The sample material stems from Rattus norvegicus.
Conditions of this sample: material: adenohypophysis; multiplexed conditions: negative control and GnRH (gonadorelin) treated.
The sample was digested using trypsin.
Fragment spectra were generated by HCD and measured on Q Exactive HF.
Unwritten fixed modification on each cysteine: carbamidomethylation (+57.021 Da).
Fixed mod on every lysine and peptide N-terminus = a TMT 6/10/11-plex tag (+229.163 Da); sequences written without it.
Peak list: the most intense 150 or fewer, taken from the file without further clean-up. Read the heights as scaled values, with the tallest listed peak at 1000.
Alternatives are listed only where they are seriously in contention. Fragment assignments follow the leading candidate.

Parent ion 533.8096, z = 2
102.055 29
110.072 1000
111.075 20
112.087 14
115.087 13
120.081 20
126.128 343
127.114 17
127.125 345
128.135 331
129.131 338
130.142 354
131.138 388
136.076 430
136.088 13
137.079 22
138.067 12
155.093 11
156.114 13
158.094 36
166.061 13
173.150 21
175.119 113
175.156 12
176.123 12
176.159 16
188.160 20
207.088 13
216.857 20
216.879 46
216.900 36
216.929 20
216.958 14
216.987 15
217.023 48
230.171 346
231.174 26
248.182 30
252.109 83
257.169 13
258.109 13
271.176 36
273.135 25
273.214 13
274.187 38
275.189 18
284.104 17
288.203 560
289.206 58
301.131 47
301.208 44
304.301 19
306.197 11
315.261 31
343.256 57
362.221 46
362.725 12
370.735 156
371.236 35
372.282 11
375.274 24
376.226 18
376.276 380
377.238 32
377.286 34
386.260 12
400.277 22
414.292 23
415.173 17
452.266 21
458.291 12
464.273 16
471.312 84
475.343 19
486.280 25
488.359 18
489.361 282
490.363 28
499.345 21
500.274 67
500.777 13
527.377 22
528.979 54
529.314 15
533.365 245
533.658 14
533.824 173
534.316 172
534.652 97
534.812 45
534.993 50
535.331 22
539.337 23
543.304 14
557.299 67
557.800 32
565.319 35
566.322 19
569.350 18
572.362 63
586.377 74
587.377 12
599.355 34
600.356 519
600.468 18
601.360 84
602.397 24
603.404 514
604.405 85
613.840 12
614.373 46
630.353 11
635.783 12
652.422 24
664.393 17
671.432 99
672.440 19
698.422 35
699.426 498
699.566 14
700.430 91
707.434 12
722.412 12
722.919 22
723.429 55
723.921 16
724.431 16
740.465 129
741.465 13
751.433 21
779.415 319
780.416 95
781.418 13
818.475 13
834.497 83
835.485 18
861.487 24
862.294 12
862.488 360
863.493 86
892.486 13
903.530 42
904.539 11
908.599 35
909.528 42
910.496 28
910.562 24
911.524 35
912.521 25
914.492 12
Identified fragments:
288.203: y2
131.138: reporter
130.142: reporter
230.171: whole tag
127.125: reporter
126.128: reporter
129.131: reporter
128.135: reporter
779.415: b5
175.119: y1
780.416: b5 isotope
289.206: y2 isotope
158.094: y1-NH3
271.176: y2-NH3
565.319: b3
377.238: b1
231.174: whole tag isotope
120.081: immonium F
566.322: b3 isotope
664.393: b4
464.273: b2
112.087: immonium R-NH3
781.418: b5 2nd isotope
176.123: y1 isotope
Peptide candidates:
1. FSTVDLR - 85%
Mods: only the fixed ones | Formula: C45[13C]4H80N11[15N]O14 | Calculated monoisotopic mass: 1065.6021 Da | Mass error: +2.3 ppm | Matched intensity: 32% | Bonds covered: 6 of 6 | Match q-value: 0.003 | Organism: Rattus norvegicus | Residues whose order the peaks leave open: none
Another precursor seems to contribute: IGAEVYHNLK (3+, m/z 534.65): y1 376.276, b2 400.277, b3 471.312, y2 489.361, b4 600.356, y3 603.404, b5 699.426, y4 740.465, b6 862.488, y5 903.530